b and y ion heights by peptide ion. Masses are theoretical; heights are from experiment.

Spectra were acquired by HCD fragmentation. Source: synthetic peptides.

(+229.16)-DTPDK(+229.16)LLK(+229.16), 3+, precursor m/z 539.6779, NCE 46
345.197 : 100 (b1)
376.276 : 70 (y1)
446.245 : 43 (b2)
480.355 : 38 (y4²⁺)
489.360 : 49 (y2)
508.295 : 17 (b5²⁺)
537.868 : 3 (y5²⁺)
564.837 : 11 (b6²⁺)
586.394 : 17 (y6²⁺)
602.444 : 29 (y3)
621.379 : 4 (b7²⁺)
636.918 : 13 (y7²⁺)
658.325 : 67 (b4)
1128.667 : 1 (b6)

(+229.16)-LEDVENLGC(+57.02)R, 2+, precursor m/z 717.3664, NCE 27
175.119 : 25 (y1)
335.150 : 4 (y2)
343.254 : 30 (b1)
392.171 : 7 (y3)
472.297 : 24 (b2)
505.255 : 8 (y4)
587.324 : 100 (b3)
619.298 : 32 (y5)
686.392 : 16 (b4)
748.341 : 8 (y6)
815.435 : 39 (b5)
847.409 : 98 (y7)
929.478 : 31 (b6)
962.436 : 24 (y8)
1042.562 : 24 (b7)
1091.479 : 38 (y9)
1099.583 : 17 (b8)
1259.614 : 15 (b9)

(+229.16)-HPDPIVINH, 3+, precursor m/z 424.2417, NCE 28
156.077 : 84 (y1)
184.118 : 4 (b1²⁺)
270.120 : 23 (y2)
290.158 : 100 (b3²⁺)
338.684 : 21 (b4²⁺)
346.708 : 35 (y6²⁺)
367.229 : 79 (b1)
383.204 : 14 (y3)
395.226 : 15 (b5²⁺)
404.222 : 2 (y7²⁺)
444.761 : 9 (b6²⁺)
452.748 : 3 (y8²⁺)
482.272 : 40 (y4)
501.303 : 1 (b7²⁺)
558.324 : 10 (b8²⁺)
579.309 : 74 (b3)
595.356 : 14 (y5)
676.362 : 9 (b4)
692.409 : 37 (y6)
789.446 : 7 (b5)
807.436 : 3 (y7)
888.514 : 5 (b6)

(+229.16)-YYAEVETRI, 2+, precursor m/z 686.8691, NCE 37
132.102 : 3 (y1)
288.203 : 6 (y2)
389.251 : 100 (y3)
393.234 : 56 (b1)
518.293 : 5 (y4)
556.297 : 32 (b2)
617.362 : 26 (y5)
621.322 : 23 (b8²⁺)
627.334 : 32 (b3)
746.404 : 7 (y6)
756.377 : 98 (b4)
817.441 : 16 (y7)
855.445 : 42 (b5)
980.505 : 26 (y8)
984.488 : 50 (b6)
1085.535 : 6 (b7)

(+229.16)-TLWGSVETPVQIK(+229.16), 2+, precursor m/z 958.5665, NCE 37
331.218 : 78 (b1)
376.276 : 85 (y1)
444.302 : 85 (b2)
489.360 : 47 (y2)
617.418 : 50 (y3)
630.381 : 43 (b3)
687.403 : 30 (b4)
716.487 : 6 (y4)
774.435 : 46 (b5)
813.540 : 100 (y5)
873.503 : 30 (b6)
914.587 : 28 (y6)
1002.546 : 58 (b7)
1043.630 : 24 (y7)
1103.593 : 50 (b8)
1142.698 : 10 (y8)
1200.646 : 2 (b9)
1229.730 : 7 (y9)
1286.752 : 25 (y10)
1299.715 : 12 (b10)
1427.773 : 12 (b11)
1472.831 : 16 (y11)
1585.915 : 5 (y12)

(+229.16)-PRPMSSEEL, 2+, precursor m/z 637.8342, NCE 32
132.102 : 7 (y1)
261.145 : 4 (y2)
356.212 : 4 (b4²⁺)
399.728 : 6 (b5²⁺)
443.244 : 5 (b6²⁺)
507.766 : 48 (b7²⁺)
572.287 : 100 (b8²⁺)
711.417 : 2 (b4)
792.344 : 2 (y7)
798.449 : 2 (b5)
885.481 : 3 (b6)
1014.524 : 8 (b7)
1143.567 : 5 (b8)

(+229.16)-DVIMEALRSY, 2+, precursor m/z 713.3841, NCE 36
182.081 : 11 (y1)
269.113 : 16 (y2)
345.197 : 79 (b1)
425.214 : 10 (y3)
444.266 : 51 (b2)
557.350 : 58 (b3)
579.331 : 31 (b8²⁺)
609.336 : 57 (y5)
622.847 : 11 (b9²⁺)
688.390 : 42 (b4)
738.378 : 12 (y6)
817.433 : 100 (b5)
869.419 : 32 (y7)
888.470 : 85 (b6)
982.503 : 36 (y8)
1001.554 : 20 (b7)
1081.571 : 67 (y9)

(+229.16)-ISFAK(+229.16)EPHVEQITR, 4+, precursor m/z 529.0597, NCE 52
175.119 : 57 (y1)
276.167 : 17 (y2)
343.254 : 49 (b1)
389.251 : 13 (y3)
430.286 : 72 (b2)
441.743 : 5 (y7²⁺)
503.328 : 100 (b5²⁺)
517.309 : 30 (y4)
567.850 : 56 (b6²⁺)
577.355 : 72 (b3)
616.376 : 9 (b7²⁺)
646.352 : 49 (y5)
648.392 : 30 (b4)
684.906 : 2 (b8²⁺)
745.420 : 48 (y6)
882.479 : 8 (y7)
979.532 : 9 (y8)

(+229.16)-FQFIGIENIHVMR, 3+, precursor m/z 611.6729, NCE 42
175.119 : 38 (y1)
203.118 : 3 (y3²⁺)
271.647 : 11 (y4²⁺)
306.159 : 14 (y2)
328.189 : 1 (y5²⁺)
377.239 : 28 (b1)
405.228 : 19 (y3)
505.297 : 100 (b2)
542.287 : 37 (y4)
652.366 : 75 (b3)
655.371 : 10 (y5)
764.430 : 3 (b11²⁺)
765.450 : 22 (b4)
769.414 : 18 (y6)
822.471 : 59 (b5)
898.456 : 19 (y7)
935.555 : 7 (b6)
1011.540 : 5 (y8)
1064.598 : 7 (b7)
1068.562 : 21 (y9)
1178.641 : 5 (b8)
1181.646 : 2 (y10)

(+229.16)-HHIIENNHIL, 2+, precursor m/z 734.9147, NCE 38
245.186 : 8 (y2)
367.229 : 48 (b1)
382.245 : 8 (y3)
430.253 : 17 (b5²⁺)
487.274 : 38 (b6²⁺)
504.288 : 70 (b2)
544.296 : 79 (b7²⁺)
612.825 : 48 (b8²⁺)
617.372 : 73 (b3)
669.367 : 10 (b9²⁺)
730.456 : 38 (b4)
859.499 : 22 (b5)
973.542 : 22 (b6)
1087.585 : 100 (b7)

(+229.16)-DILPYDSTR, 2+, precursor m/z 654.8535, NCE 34
175.119 : 27 (y1)
276.167 : 4 (y2)
345.197 : 44 (b1)
363.199 : 100 (y3)
458.281 : 39 (b2)
478.226 : 3 (y4)
571.365 : 78 (b3)
641.289 : 2 (y5)
668.418 : 3 (b4)
738.342 : 29 (y6)
831.481 : 6 (b5)
851.426 : 12 (y7)
946.508 : 33 (b6)
964.510 : 16 (y8)
1033.540 : 4 (b7)
1134.588 : 3 (b8)